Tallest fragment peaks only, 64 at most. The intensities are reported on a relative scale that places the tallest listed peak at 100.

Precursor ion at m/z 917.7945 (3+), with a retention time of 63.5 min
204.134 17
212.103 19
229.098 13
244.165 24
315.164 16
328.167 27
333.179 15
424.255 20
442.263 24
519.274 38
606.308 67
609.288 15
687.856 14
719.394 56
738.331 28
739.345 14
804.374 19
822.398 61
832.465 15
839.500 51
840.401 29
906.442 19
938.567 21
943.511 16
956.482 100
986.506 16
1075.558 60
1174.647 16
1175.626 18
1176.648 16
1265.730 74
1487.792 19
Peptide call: ETPNPTSLPPVAEDEVDQILSSVEGK, probability 90%
Modified residues: none | Calculated mass: 2750.3498 Da | Matched intensity: 56% | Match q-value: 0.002 | Protein match: Nuclear protein localization protein 4 homolog (NEZAVI_LOCUS6651, A0A9P0MMQ8) | Position in protein: 173-198 | Protein's organism: Nezara viridula | Neutral mass: 2750.362 Da
Peak annotations:
m/z 956.482: y18 2+
m/z 606.308: y6
m/z 822.398: b8-H2O
m/z 1075.558: y10
m/z 719.394: y7
m/z 519.274: y5
m/z 840.401: b8
m/z 212.103: int. PN
m/z 204.134: y2
m/z 315.164: y3-H2O
m/z 1174.647: y11
m/z 943.511: y9-NH3
m/z 333.179: y3
m/z 832.465: y8
m/z 609.288: int. PPVAED
Likely co-fragmented peptide: LSTSLYFPHTLNIPMVVGNLIPTPK/3 at m/z 918.17, with y2 244.165, y4 442.263, y8 839.500, y9 938.567, y12 1265.730, b13 1487.792

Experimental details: Origin (species): Nezara viridula. Experimental condition: material: salivary glands; sex and stage: mature female; extract: soluble protein extract, trypsin digest. Digestion was done with trypsin. Recorded on Q Exactive Plus.